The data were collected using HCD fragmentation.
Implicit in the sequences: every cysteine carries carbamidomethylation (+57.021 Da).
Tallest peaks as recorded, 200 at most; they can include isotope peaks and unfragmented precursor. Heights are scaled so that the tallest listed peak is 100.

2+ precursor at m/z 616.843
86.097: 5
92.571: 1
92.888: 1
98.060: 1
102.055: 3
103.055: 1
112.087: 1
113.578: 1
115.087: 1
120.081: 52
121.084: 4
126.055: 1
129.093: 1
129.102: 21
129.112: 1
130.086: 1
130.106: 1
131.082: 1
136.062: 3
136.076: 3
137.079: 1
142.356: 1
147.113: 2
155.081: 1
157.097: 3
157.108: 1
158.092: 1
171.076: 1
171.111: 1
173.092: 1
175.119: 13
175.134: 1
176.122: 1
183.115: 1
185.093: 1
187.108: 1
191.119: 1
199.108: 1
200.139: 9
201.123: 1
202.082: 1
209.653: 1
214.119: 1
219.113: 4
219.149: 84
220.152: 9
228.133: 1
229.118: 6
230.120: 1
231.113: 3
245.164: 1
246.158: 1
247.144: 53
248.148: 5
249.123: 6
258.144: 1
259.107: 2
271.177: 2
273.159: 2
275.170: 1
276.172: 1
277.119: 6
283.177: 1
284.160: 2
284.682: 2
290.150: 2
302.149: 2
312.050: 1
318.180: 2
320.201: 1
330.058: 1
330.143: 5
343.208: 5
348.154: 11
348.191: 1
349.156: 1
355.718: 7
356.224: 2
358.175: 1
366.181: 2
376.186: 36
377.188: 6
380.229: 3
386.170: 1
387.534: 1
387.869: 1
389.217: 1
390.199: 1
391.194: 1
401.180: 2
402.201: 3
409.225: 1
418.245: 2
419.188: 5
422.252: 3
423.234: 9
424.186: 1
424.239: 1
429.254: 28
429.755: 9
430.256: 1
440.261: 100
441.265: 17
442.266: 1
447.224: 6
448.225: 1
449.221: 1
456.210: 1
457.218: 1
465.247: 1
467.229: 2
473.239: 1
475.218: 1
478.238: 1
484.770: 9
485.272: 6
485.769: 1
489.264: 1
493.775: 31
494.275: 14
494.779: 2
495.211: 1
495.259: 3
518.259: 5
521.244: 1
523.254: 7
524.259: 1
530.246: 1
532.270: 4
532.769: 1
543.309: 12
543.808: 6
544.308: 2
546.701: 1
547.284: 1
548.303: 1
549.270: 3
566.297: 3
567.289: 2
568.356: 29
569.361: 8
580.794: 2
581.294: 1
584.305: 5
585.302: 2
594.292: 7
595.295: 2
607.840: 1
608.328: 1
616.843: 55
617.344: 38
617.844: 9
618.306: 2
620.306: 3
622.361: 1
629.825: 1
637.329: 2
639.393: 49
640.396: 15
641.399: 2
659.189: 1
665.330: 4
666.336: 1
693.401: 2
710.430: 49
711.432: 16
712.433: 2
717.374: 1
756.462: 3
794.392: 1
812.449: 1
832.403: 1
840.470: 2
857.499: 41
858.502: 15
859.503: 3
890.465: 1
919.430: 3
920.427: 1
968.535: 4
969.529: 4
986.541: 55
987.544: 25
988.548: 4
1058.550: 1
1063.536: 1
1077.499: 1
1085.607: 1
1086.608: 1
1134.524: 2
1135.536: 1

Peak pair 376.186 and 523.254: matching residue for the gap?
With a residue mass of 147.068, phenylalanine (F) matches the gap of 147.068.

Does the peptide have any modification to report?
No, none.

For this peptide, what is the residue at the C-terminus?
The residue is arginine (R).

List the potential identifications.
FVEFAAKPPAR
Match probability: 0.99

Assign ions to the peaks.
175.119 [y1]; 246.158 [y2]; 343.208 [y3]; 440.261 [y4]; 568.356 [y5]; 284.682 [y5(2+)]; 639.393 [y6]; 320.201 [y6(2+)]; 710.430 [y7]; 355.718 [y7(2+)]; 857.499 [y8]; 429.254 [y8(2+)]; 986.541 [y9]; 493.775 [y9(2+)]; 1085.607 [y10]; 543.309 [y10(2+)]; 247.144 [b2]; 376.186 [b3]; 523.254 [b4]; 594.292 [b5]; 665.330 [b6]; 157.108 [y1-18]; 158.092 [y1-17]; 422.252 [y4-18]; 423.234 [y4-17]; 276.172 [y5-17(2+)]; 622.361 [y6-17]; 693.401 [y7-17]; 840.470 [y8-17]; 968.535 [y9-18]; 484.770 [y9-18(2+)]; 358.175 [b3-18]; 219.149 [a2]; 348.191 [a3]; 495.259 [a4]; 566.297 [a5]; 607.840 [precursor-18(2+)]; 608.328 [precursor-17(2+)]; 616.843 [precursor(2+)]; 191.119 [internal FA-28]; 200.139 [internal AK]; 201.123 [internal VE-28]; 219.113 [internal FA]; 229.118 [internal VE]; 249.123 [internal EF-28]; 259.107 [internal EF-18]; 271.177 [internal AAK]; 277.119 [internal EF]; 290.150 [internal FAA]; 330.143 [internal EFA-18]; 348.154 [internal EFA]; 418.245 [internal FAAK]; 447.224 [internal VEFA]; 102.055 [imm(E)]; 112.087 [imm(R-17)]; 120.081 [imm(F)]; 129.112 [imm(R)]; 121.084 [imm(F) 13C]; 176.122 [y1 13C]; 220.152 [a2 13C]; 230.120 [internal VE 13C]; 248.148 [b2 13C]; 349.156 [internal EFA 13C]; 356.224 [y7(2+) 13C]; 377.188 [b3 13C]; 424.239 [y4-17 13C]; 429.755 [y8(2+) 13C]; 430.256 [y8(2+) 13C2]; 441.265 [y4 13C]; 442.266 [y4 13C2]; 448.225 [internal VEFA 13C]; 485.272 [y9-18(2+) 13C]; 485.769 [y9-18(2+) 13C2]; 494.275 [y9(2+) 13C]; 494.779 [y9(2+) 13C2]; 524.259 [b4 13C]; 543.808 [y10(2+) 13C]; 544.308 [y10(2+) 13C2]; 569.361 [y5 13C]; 595.295 [b5 13C]; 617.344 [precursor(2+) 13C]; 617.844 [precursor(2+) 13C2]; 640.396 [y6 13C]; 641.399 [y6 13C2]; 666.336 [b6 13C]; 711.432 [y7 13C]; 712.433 [y7 13C2]; 858.502 [y8 13C]; 859.503 [y8 13C2]; 987.544 [y9 13C]; 988.548 [y9 13C2]; 1086.608 [y10 13C]

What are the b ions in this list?
b2, b3, b4, b5 and b6.